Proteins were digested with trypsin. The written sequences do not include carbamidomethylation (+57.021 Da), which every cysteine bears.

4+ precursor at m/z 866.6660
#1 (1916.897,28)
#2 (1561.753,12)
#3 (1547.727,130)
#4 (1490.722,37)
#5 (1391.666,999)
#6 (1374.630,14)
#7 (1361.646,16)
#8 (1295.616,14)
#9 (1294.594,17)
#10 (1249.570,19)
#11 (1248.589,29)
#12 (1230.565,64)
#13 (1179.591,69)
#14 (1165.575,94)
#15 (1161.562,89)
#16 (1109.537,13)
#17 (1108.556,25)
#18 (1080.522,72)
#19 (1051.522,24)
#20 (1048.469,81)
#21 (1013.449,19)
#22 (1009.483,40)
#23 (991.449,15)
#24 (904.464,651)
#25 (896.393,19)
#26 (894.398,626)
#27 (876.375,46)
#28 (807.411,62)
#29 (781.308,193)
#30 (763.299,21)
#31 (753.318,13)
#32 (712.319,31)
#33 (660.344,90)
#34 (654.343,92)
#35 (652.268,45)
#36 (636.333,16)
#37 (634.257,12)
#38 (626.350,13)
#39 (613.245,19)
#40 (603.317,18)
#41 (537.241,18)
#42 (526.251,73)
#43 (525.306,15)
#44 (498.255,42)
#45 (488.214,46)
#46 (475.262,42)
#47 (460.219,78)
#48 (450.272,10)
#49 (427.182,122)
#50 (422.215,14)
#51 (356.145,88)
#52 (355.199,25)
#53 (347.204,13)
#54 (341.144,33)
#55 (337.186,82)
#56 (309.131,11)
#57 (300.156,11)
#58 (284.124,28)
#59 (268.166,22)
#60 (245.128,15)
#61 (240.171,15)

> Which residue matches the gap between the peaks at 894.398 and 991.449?
The residue matching the gap of 97.051 is proline (P), residue mass 97.053.

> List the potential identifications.
HGNIDDEIPGLSLGEPEEAVPEGGFPFGQGATAR [confident, 99%]

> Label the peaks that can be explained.
m/z 347.204: y3
m/z 475.262: y5
m/z 603.317: y6
m/z 660.344: y7
m/z 807.411: y8
m/z 904.464: y9
m/z 1051.522: y10
m/z 1108.556: y11
m/z 1165.575: y12
m/z 1294.594: y13
m/z 1391.666: y14
m/z 1490.722: y15
m/z 1561.753: y16
m/z 1916.897: y19
m/z 309.131: b3
m/z 422.215: b4
m/z 537.241: b5
m/z 652.268: b6
m/z 781.308: b7
m/z 894.398: b8
m/z 991.449: b9
m/z 1048.469: b10
m/z 1161.562: b11
m/z 1248.589: b12
m/z 1361.646: b13
m/z 1547.727: b15
m/z 1374.630: y14-NH3
m/z 634.257: b6-H2O
m/z 763.299: b7-H2O
m/z 876.375: b8-H2O
m/z 1230.565: b12-H2O
m/z 753.318: a7
m/z 245.128: internal FP
m/z 268.166: internal IPG
m/z 284.124: internal GEP
m/z 300.156: internal LGE
m/z 341.144: internal PEGG
m/z 355.199: internal PGLS
m/z 356.145: internal EPE
m/z 427.182: internal PEEA
m/z 488.214: internal PEGGF
m/z 525.306: internal PGLSLG
m/z 526.251: internal PEEAV